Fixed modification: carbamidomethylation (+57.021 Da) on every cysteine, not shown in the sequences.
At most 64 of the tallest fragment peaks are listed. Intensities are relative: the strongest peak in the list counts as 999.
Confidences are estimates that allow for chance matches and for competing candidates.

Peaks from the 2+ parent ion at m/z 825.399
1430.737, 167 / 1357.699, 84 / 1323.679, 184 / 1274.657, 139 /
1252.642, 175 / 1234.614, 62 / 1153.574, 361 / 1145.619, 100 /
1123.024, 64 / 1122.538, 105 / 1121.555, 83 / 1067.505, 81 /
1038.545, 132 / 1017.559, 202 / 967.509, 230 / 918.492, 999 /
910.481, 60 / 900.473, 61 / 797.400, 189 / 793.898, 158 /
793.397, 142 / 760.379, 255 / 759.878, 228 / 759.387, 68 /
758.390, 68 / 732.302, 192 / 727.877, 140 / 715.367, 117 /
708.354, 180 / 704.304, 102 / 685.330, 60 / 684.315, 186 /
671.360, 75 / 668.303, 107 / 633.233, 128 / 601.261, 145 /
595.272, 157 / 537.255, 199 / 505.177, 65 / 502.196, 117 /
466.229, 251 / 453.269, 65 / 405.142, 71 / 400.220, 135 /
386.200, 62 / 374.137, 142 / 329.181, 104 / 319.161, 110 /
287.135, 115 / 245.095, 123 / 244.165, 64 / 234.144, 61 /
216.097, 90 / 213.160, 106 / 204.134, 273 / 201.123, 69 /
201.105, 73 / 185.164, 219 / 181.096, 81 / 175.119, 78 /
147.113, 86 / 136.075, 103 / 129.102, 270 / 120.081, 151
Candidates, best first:
* M[Oxidation]PMEQVPILEFDGK	60%
* MPM[Oxidation]EQVPILEFDGK	40%
From protein: glutathione transferase (100116992, K7J2N2)
Protein positions: 46-59
Measured neutral mass: 1648.783 Da
Peak identities (first sequence): 147.113 = y1 +K; 204.134 = y2 +G; 319.161 = y3 +D; 466.229 = y4 +F; 595.272 = y5 +E; 708.354 = y6 +L; 918.492 = y8 +PI; 1017.559 = y9 +V; 1145.619 = y10 +Q; 1274.657 = y11 +E; 245.095 = b2 +M[Oxidation]P; 505.177 = b4 +ME; 633.233 = b5 +Q; 732.302 = b6 +V; 129.102 = y1-18; 900.473 = y8-18; 181.096 = b2-64; 668.303 = b6-64; 704.304 = a6; 793.397 = parent-64(2+); 453.269 = int PILE; 715.367 = int PILEFD; 120.081 = Imm-F; 793.898 = parent-64(2+) M+1

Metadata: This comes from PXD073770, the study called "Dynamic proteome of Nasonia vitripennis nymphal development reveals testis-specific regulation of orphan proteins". The sample under study is from Nasonia vitripennis. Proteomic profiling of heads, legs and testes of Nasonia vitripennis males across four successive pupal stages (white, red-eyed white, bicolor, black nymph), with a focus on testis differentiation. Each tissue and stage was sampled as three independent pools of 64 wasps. The digest was prepared with trypsin. Tandem mass spectra were obtained on Q Exactive HF.